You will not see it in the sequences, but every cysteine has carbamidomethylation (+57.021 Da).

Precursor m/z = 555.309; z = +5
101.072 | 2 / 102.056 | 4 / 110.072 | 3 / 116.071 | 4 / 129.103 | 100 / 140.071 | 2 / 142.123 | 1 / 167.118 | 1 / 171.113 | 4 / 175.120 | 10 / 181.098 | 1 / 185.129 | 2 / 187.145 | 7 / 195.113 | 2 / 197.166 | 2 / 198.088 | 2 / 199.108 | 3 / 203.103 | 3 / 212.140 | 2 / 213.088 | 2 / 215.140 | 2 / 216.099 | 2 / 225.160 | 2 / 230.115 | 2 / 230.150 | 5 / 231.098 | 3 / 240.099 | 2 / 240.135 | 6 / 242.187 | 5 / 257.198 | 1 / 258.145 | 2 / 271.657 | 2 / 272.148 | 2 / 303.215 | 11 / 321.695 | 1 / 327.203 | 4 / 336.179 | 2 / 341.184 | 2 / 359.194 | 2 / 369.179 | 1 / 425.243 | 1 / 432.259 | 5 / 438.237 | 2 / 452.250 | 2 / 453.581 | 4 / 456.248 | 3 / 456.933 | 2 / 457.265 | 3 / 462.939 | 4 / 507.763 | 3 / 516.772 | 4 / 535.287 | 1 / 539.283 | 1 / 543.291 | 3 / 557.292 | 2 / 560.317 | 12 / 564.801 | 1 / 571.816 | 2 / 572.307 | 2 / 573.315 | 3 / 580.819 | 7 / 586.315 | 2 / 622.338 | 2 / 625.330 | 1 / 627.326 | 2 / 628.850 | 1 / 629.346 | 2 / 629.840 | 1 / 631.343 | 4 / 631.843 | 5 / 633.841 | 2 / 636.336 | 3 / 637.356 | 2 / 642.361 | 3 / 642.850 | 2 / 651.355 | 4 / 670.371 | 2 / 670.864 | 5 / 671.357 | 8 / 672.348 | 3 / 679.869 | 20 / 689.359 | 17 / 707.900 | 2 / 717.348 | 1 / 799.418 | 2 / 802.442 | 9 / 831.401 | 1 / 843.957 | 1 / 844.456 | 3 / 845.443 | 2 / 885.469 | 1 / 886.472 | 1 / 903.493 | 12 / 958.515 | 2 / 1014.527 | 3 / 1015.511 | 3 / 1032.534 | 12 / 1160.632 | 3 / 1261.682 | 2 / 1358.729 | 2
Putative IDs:
- LKKTETQEKNTLPTKETIEQEKR - confident
Calculated monoisotopic mass: 2771.5029 Da | Backbone bonds with an ion: 15 of 22 | Protein: Thymosin beta-10 (TMSB10, P63313) | Position in protein: 18-40 | Observed mass: 2771.509 Da | Order not shown by the fragments: L1-K2, K3-E8, N10-T11
Peak annotations:
m/z 175.120: y1
m/z 303.215: y2
m/z 432.259: y3
m/z 560.317: y4
m/z 689.359: y5
m/z 802.442: y6
m/z 903.493: y7
m/z 452.250: y7++
m/z 1032.534: y8
m/z 516.772: y8++
m/z 1160.632: y9
m/z 580.819: y9++
m/z 1261.682: y10
m/z 631.343: y10++
m/z 1358.729: y11
m/z 679.869: y11++
m/z 453.581: y11+++
m/z 843.957: y14++
m/z 844.456: y21+++
m/z 242.187: b2
m/z 958.515: b8
m/z 651.355: b11++
m/z 707.900: b12++
m/z 543.291: y4-NH3
m/z 271.657: y4-H2O++
m/z 272.148: y4-NH3++
m/z 336.179: y5-H2O++
m/z 886.472: y7-NH3
m/z 1014.527: y8-H2O
m/z 1015.511: y8-NH3
m/z 507.763: y8-H2O++
m/z 571.816: y9-H2O++
m/z 572.307: y9-NH3++
m/z 622.338: y10-H2O++
m/z 670.864: y11-H2O++
m/z 225.160: b2-NH3
m/z 642.850: b11-NH3++
m/z 171.113: int PT-CO
m/z 181.098: int PT-H2O
m/z 187.145: int TL-CO
m/z 198.088: int NT-H2O
m/z 199.108: int PT
m/z 203.103: int TE-CO
m/z 212.140: int KT-H2O
m/z 213.088: int TE-H2O
m/z 215.140: int TL
m/z 216.099: int NT
m/z 230.115: int TQ
m/z 230.150: int KT
m/z 231.098: int TE
m/z 240.135: int EK-H2O
m/z 257.198: int KK
m/z 258.145: int EK
m/z 327.203: int PTK
m/z 341.184: int KTE-H2O
m/z 359.194: int KTE
m/z 456.248: int PTKE
m/z 557.292: int PTKET
m/z 101.072: immonium Q
m/z 102.056: immonium E
m/z 631.843: y10++ isotope

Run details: The sample originates from Homo sapiens. Experimental condition: material: peripheral blood mononuclear cells; treatment: inflammatory stimulation; extract: cytoplasmic protein fraction; method: Q Exactive, shotgun LC-MS/MS. Digestion of the proteins employed trypsin. Note that fragmentation was by HCD.